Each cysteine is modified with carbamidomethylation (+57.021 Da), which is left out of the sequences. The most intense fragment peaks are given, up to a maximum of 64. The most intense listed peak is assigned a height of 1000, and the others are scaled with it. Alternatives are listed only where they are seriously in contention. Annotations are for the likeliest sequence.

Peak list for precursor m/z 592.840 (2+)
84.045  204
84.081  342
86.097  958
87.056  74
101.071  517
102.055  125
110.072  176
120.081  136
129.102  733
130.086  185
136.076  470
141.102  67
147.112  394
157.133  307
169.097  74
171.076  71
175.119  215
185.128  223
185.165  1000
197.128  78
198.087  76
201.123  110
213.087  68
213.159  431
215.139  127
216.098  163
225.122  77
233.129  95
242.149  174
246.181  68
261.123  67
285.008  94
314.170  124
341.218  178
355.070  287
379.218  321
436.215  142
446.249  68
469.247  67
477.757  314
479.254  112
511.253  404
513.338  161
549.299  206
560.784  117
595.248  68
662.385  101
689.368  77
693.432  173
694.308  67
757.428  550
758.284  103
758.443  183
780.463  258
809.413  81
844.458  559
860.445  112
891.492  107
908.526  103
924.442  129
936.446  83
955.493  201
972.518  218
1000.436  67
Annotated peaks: 147.112 y(1), 246.181 y(2), 513.338 y(5), 757.428 y(7), 379.218 y(7)^2, 844.458 y(8), 972.518 y(9), 213.159 b(2), 341.218 b(3), 129.102 y(1)-H2O, 130.086 y(1)-NH3, 693.432 y(7)-CH4SO, 780.463 y(8)-CH4SO, 955.493 y(9)-NH3, 477.757 y(9)-H2O^2, 185.165 a(2), 198.087 internal-QS-H2O, 216.098 internal-QS, 242.149 internal-LQ, 84.045 imm. Q-NH3, 84.081 imm. K-NH3, 86.097 imm. L/I, 101.071 imm. Q
Suggested sequence: VLQSPM(+15.99)GPLVK (99%)
PTMs: oxidation on M6
Theoretical neutral mass: 1183.6635 Da
Bonds covered: 6 of 10
Protein: Asparagine--tRNA ligase, cytoplasmic (100117945, A0A7M7Q0Y8)
Protein positions: 372-382
Protein's organism: Nasonia vitripennis
Observed mass: 1183.665 Da
Probably mixed in: YPDM(+15.99)ILSSSR, 2+, precursor 592.79. Ions: 175.119 y(1), 261.123 b(2), 436.215 y(4), 549.299 y(5), 662.385 y(6), 809.413 y(7), 924.442 y(8)

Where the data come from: Taxonomy: Nasonia vitripennis. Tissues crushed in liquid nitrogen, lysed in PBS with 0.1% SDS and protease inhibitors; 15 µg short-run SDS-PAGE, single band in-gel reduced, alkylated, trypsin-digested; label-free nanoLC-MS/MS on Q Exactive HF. The proteins had been digested by trypsin. Instrument: Q Exactive HF.